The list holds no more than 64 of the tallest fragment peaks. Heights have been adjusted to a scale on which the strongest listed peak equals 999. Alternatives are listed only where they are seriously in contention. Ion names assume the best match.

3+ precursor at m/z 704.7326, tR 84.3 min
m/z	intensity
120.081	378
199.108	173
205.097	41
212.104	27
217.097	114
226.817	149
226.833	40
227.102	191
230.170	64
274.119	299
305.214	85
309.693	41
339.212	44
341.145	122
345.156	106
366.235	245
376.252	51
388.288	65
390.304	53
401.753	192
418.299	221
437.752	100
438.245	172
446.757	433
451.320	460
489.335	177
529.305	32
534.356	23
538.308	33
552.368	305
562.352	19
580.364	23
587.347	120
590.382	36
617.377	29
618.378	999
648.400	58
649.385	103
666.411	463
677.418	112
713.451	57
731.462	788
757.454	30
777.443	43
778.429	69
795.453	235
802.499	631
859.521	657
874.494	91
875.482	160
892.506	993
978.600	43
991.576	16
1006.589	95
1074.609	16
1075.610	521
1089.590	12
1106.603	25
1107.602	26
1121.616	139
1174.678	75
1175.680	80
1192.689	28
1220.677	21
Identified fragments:
m/z 451.320: y1 +K[TMTpro]
m/z 552.368: y2 +T
m/z 666.411: y3 +N
m/z 795.453: y4 +E
m/z 892.506: y5 +P
m/z 446.757: y5²⁺
m/z 991.576: y6 +V
m/z 1106.603: y7 +S[Formyl]
m/z 418.299: b1 +[TMTpro]-I
m/z 489.335: b2 +A
m/z 618.378: b3 +E
m/z 731.462: b4 +L
m/z 802.499: b5 +A
m/z 859.521: b6 +G
m/z 1006.589: b7 +F
m/z 1121.616: b8 +S[Formyl]
m/z 1220.677: b9 +V
m/z 534.356: y2-H2O
m/z 648.400: y3-H2O
m/z 649.385: y3-NH3
m/z 777.443: y4-H2O
m/z 778.429: y4-NH3
m/z 874.494: y5-H2O
m/z 875.482: y5-NH3
m/z 437.752: y5-H2O²⁺
m/z 438.245: y5-NH3²⁺
m/z 713.451: b4-H2O
m/z 390.304: a1
m/z 590.382: a3
m/z 978.600: a7
m/z 1192.689: a9
m/z 199.108: PE-CO internal
m/z 205.097: GF internal
m/z 227.102: PE internal
m/z 341.145: PEN internal
m/z 120.081: immonium F
m/z 305.214: whole tag
m/z 1107.602: y7 13C
Best match: [TMTpro]-IAELAGFS[Formyl]VPENTK[TMTpro]
Match confidence: 0.90
Modifications: a TMTpro tag on the N-terminus, formylation on S8 and a TMTpro tag on K14
Molecular formula: C83[13C]14H156N18[15N]4O29
Theoretical neutral mass: 2111.1760 Da
Precursor error: +0.0 ppm
Bond coverage: 13 of 13
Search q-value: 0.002
Order taken from the database: none

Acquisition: Protein cleavage by trypsin. Which instrument? Orbitrap Fusion Lumos.